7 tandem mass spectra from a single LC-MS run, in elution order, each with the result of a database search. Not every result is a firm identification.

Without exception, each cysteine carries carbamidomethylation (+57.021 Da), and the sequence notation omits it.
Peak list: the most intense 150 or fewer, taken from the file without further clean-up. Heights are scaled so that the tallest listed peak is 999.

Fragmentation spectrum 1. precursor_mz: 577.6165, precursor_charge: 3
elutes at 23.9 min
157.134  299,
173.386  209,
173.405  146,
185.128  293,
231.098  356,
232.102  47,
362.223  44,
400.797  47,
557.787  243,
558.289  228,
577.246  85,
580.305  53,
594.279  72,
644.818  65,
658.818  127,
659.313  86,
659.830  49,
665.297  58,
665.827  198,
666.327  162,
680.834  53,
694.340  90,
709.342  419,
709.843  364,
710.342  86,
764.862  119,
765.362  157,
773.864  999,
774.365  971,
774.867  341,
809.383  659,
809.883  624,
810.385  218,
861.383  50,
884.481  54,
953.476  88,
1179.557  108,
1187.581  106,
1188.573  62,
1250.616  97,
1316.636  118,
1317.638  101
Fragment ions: a2 at 157.13, b2 at 185.13, y2 at 231.10, y2 iso1 at 232.10, y10++ at 557.79, y10++ iso1 at 558.29, y6 at 665.30, y12++ at 665.83, y12++ iso1 at 666.33, y13++ at 709.34, y13++ iso1 at 709.84, y13++ iso2 at 710.34, y14-H2O++ at 764.86, y14-H2O++ iso1 at 765.36, y14++ at 773.86, y14++ iso1 at 774.37, y14++ iso2 at 774.87, y15++ at 809.38, y15++ iso1 at 809.88, y15++ iso2 at 810.39
Candidate: LAESSEPRPVAPEHPD (90%)
PTMs: none; Precursor error: +0.3 ppm; Taxon: Ferrimicrobium acidiphilum; Precursor neutral mass: 1729.828 Da

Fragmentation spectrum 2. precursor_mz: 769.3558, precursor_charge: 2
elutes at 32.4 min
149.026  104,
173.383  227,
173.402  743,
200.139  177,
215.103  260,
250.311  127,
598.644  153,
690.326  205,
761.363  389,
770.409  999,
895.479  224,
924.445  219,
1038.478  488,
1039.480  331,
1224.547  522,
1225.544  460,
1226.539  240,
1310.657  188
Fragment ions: b2 at 215.10, y6 at 690.33, y7 at 761.36, y8 at 924.45, y9 at 1038.48, y9 iso1 at 1039.48, y11 at 1224.55, y11 iso1 at 1225.54, y11 iso2 at 1226.54
Candidate: VDVGENYADELADK (90%)
PTMs: none; Precursor error: +1.7 ppm; Taxon: Ferrimicrobium acidiphilum; Precursor neutral mass: 1536.697 Da

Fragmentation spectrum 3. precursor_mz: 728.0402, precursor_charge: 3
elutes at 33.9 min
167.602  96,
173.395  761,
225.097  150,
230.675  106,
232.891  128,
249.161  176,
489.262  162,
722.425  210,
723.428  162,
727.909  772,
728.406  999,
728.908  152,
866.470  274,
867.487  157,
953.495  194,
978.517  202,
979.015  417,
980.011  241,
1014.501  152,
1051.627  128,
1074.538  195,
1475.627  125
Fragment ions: a2 at 249.16, y10-NH3++ at 489.26, y7 at 722.43, y7 iso1 at 723.43, y9 at 866.47, y19++ at 953.50, b19++ at 978.52, b19++ iso1 at 979.02, b10 at 1074.54
Candidate: LYAAYHAAVNNQGSPTAILAH (90%)
PTMs: none; Precursor error: +0.9 ppm; Taxon: Ferrimicrobium acidiphilum; Precursor neutral mass: 2181.099 Da

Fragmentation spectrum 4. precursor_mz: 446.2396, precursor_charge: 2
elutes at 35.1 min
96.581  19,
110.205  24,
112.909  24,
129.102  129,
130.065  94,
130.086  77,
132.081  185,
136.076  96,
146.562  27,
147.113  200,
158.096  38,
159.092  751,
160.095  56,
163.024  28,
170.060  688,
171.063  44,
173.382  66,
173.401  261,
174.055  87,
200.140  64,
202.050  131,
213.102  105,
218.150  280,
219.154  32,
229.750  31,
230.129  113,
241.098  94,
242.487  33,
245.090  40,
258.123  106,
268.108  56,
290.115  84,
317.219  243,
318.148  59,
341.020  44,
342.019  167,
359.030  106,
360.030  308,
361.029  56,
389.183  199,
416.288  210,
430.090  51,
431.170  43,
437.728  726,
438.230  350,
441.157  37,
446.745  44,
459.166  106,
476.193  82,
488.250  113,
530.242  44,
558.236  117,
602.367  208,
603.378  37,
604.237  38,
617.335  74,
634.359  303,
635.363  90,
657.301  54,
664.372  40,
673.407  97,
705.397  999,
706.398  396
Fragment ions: y1-H2O at 129.10, y1-NH3 at 130.09, y1 at 147.11, imm W at 159.09, imm W iso1 at 160.10, y2-H2O at 200.14, y2 at 218.15, y2 iso1 at 219.15, a2 at 230.13, b2 at 258.12, int(AW[Dioxidation]) at 290.12, y3 at 317.22, int(W[Dioxidation]V) at 318.15, int(AW[Dioxidation]V) at 389.18, y4 at 416.29, precursor-NH3++ at 437.73, precursor-NH3++ iso1 at 438.23, b3 at 476.19, int(AW[Dioxidation]VV) at 488.25, y5-NH3 at 617.34, y5 at 634.36, y5 iso1 at 635.36, y6 at 705.40, y6 iso1 at 706.40
Candidate: WAW[Dioxidation]VVAK (90%)
PTMs: dioxidation on W3; Precursor error: -0.4 ppm; Taxon: Ferrimicrobium acidiphilum; Precursor neutral mass: 890.465 Da

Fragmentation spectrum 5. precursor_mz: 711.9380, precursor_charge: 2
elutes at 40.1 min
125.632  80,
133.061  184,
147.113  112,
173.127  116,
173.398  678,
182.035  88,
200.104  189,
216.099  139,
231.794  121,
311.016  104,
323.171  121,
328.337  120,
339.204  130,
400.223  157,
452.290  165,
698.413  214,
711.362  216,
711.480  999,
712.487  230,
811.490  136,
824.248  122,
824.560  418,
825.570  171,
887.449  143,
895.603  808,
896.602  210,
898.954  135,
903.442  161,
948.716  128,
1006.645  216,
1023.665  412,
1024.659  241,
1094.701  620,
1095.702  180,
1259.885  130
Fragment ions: y1 at 147.11, a2 at 173.13, int(QA) at 200.10, int(SQ) at 216.10, int(LPQ) at 339.20, b4 at 400.22, int(LPQL) at 452.29, y7 at 824.56, y7 iso1 at 825.57, y8 at 895.60, y8 iso1 at 896.60, y9-NH3 at 1006.65, y9 at 1023.67, y9 iso1 at 1024.66, y10 at 1094.70, y10 iso1 at 1095.70
Candidate: LSQAQALPQLILK (90%)
PTMs: none; Precursor error: +0.6 ppm; Taxon: Ferrimicrobium acidiphilum; Precursor neutral mass: 1421.861 Da

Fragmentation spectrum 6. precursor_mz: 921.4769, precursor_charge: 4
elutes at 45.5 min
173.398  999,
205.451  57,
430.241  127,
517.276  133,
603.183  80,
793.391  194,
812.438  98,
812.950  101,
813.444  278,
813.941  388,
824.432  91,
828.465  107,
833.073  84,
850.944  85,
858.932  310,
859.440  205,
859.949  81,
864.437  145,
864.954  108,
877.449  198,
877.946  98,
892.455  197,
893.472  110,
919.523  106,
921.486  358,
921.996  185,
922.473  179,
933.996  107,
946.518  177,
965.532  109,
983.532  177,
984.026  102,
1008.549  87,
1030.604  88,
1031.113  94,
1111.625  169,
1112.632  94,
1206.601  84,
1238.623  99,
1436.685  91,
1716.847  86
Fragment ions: y4 at 430.24, y5 at 517.28, y7 at 793.39, y17++ at 858.93, y17++ iso1 at 859.44, y17++ iso2 at 859.95, b18++ at 877.45, b18++ iso1 at 877.95, y8 at 892.46, b19++ at 934.00, b20++ at 983.53, b20++ iso1 at 984.03, y11 at 1206.60, b26++ at 1238.62, y17 at 1716.85
Candidate: GRPVASPSLAVSSTGEWALVPLAGGN[Deamidated]SQVVEFSPTGR picked at isotope +1 (55%)
Precursor neutral mass: 3681.878 Da (M+1 peak)

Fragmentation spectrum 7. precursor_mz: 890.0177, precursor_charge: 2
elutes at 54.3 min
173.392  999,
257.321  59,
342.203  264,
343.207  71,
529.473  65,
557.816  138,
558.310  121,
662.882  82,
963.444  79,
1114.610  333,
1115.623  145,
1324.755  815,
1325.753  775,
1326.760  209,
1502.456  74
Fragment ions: b3 at 342.20, b3 iso1 at 343.21, y10++ at 557.82, y12++ at 662.88, y10 at 1114.61, y10 iso1 at 1115.62, y12 at 1324.76, y12 iso1 at 1325.75, y12 iso2 at 1326.76
Candidate: LDIIPLPSSLEEALLR (60%)
Precursor neutral mass: 1778.021 Da

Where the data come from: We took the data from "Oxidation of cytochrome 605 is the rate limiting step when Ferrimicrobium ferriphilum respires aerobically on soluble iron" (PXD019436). Species sampled: Ferrimicrobium acidiphilum DSM 19497. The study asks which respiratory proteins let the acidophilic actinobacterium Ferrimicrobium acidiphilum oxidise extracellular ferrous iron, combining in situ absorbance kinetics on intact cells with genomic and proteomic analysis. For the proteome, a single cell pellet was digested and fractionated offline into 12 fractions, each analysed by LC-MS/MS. Cells lysed in 1% SDS with sonication, reduced with TCEP, alkylated with iodoacetamide, chloroform-methanol precipitated, trypsin digested, SepPak cleaned, basic reverse phase fractionated into 12 fractions; nano C18 LC on Orbitrap Fusion, DDA HCD. Recorded for this sample: run type: fraction series; strain: DSM 19497; material: cells; fraction: basic reverse phase fraction 02. Cleaved with trypsin. Tandem mass spectra were obtained on Orbitrap Fusion by means of HCD fragmentation.